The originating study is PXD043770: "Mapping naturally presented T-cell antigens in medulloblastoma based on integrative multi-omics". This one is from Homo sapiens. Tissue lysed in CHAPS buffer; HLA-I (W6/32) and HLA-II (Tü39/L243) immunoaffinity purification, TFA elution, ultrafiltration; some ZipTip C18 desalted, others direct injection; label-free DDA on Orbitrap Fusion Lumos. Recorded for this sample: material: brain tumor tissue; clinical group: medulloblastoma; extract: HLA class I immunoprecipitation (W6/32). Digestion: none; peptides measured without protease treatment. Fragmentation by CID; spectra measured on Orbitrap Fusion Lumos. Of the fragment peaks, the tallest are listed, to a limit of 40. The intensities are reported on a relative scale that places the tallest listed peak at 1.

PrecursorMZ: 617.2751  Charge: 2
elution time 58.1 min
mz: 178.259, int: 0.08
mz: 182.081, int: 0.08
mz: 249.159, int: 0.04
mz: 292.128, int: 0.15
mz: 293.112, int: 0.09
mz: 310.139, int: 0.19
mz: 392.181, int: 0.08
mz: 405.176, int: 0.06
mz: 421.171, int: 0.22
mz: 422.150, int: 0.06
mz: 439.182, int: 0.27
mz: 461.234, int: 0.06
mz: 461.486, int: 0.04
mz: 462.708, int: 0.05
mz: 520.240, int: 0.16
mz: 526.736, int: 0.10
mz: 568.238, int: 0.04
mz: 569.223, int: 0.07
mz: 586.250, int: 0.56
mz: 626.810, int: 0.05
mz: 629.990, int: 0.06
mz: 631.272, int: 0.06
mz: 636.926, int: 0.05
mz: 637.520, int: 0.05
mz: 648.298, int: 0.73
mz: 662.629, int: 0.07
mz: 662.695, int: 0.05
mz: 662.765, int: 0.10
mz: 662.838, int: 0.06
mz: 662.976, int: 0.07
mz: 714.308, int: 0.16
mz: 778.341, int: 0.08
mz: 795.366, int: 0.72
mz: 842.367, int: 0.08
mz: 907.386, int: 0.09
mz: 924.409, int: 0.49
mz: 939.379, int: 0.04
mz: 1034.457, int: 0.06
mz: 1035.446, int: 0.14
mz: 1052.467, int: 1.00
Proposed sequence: YIDQQFEQY 99%
Mods: none
Calculated mass: 1232.5350 Da
Explained intensity: 85%
Bond coverage: 6 of 8
Organism: Homo sapiens
Peak identities:
182.081 → y1
249.159 → a2
292.128 → y2-H2O
293.112 → y2-NH3
310.139 → y2
392.181 → b3
405.176 → internal QFE
421.171 → y3-H2O
439.182 → y3
520.240 → b4
568.238 → y4-H2O
569.223 → y4-NH3
586.250 → y4
631.272 → b5-NH3
648.298 → b5
714.308 → y5
778.341 → b6-NH3
795.366 → b6
842.367 → y6
907.386 → b7-NH3
924.409 → b7
939.379 → y7-H2O
1034.457 → b8-H2O
1035.446 → b8-NH3
1052.467 → b8